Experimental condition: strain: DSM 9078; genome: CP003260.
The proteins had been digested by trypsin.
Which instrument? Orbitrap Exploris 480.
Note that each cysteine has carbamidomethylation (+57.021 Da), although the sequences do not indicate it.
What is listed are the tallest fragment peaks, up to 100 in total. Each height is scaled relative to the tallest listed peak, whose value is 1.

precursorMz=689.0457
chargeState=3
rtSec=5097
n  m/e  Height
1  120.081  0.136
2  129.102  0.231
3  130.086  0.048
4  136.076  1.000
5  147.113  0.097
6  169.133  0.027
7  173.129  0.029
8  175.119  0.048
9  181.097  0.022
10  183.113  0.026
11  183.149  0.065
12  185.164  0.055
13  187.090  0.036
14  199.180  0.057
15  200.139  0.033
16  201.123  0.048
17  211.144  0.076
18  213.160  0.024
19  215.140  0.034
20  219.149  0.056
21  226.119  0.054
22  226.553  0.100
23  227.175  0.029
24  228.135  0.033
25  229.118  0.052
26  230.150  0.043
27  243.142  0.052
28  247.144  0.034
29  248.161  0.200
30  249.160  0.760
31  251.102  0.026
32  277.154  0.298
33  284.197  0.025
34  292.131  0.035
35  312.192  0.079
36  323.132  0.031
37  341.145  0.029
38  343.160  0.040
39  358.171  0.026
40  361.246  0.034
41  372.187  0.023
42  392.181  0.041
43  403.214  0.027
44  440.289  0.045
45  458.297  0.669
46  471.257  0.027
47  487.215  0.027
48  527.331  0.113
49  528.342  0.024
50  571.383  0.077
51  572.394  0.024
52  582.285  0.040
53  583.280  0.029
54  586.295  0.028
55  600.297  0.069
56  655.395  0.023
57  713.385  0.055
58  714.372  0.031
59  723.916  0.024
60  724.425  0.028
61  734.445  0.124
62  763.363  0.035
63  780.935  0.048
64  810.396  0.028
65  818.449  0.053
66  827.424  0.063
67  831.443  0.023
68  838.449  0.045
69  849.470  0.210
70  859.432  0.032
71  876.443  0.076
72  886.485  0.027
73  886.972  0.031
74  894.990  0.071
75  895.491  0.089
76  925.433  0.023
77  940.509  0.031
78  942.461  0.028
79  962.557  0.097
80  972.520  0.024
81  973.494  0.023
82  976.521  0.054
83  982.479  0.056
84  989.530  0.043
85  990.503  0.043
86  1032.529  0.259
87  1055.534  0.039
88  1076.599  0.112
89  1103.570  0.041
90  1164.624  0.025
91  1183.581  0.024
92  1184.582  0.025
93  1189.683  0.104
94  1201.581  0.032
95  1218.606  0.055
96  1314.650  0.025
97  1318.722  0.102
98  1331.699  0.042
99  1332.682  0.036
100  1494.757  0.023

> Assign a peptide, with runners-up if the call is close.
IYLDNKELNLDYLPLTK (99%)

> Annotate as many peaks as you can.
136.076 = Imm-Y | 249.160 = a2 | 458.297 = y4 | 277.154 = b2 | 129.102 = y1-H2O | 849.470 = y7 | 248.161 = y2 | 734.445 = y6 | 1076.599 = y9 | 1189.683 = y10 | 1318.722 = y11 | 147.113 = y1 | 962.557 = y8 | 895.491 = y15++ M+1 | 312.192 = internal-PLT | 571.383 = y5 | 211.144 = internal-LP | 876.443 = b7 | 894.990 = y15++ | 183.149 = internal-LP-CO | 976.521 = y16++ | 229.118 = internal-LD | 780.935 = y13++ | 201.123 = internal-LD-CO | 130.086 = y1-NH3 | 838.449 = y14++ | 440.289 = y4-H2O | 989.530 = b8 | 230.150 = y2-H2O | 1331.699 = b11 | 392.181 = internal-YLD | 1103.570 = b9 | 343.160 = internal-LDN | 361.246 = y3 | 215.140 = internal-LT | 200.139 = internal-LN-CO | 228.135 = internal-LN | 471.257 = internal-LDNK | 886.485 = y15-NH3++ | 487.215 = internal-DNKE | 358.171 = internal-DNK | 1314.650 = b11-NH3 | 723.916 = y12++ | 1494.757 = b12 | 372.187 = internal-NKE

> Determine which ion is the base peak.
For m/z 136.076, the assignment is Imm-Y: the immonium ion of tyrosine.

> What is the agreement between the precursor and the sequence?
Theoretical m/z = 689.0454, thus error = +0.5 ppm.

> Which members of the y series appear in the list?
y1, y2, y3, y4, y5, y6, y7, y8, y9, y10, y11, y12, y13, y14, y15 and y16.